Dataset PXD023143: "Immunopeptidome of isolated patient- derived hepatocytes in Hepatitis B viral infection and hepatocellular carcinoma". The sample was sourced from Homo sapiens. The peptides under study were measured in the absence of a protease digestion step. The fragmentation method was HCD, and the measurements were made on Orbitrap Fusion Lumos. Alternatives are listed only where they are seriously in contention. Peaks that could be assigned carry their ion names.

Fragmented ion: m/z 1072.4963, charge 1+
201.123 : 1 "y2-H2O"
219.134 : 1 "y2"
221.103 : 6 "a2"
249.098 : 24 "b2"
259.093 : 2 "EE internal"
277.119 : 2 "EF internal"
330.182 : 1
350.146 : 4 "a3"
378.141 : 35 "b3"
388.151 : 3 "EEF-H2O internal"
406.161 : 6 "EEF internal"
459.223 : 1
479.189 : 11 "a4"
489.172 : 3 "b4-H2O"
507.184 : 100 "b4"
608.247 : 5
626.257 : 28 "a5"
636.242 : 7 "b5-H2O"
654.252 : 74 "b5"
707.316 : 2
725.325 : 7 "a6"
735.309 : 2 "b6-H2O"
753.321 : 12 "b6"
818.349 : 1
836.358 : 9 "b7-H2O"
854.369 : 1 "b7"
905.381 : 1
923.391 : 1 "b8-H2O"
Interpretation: (pyro)-QHEEFVTSL
Confidence: 99%
Modifications: cyclisation to pyroglutamate on the N-terminus; Formula: C48H69N11O17; From protein: Calcium homeostasis endoplasmic reticulum protein (CHERP, Q8IWX8); Order not fixed by the main ion series: Q1-H2, S8-L9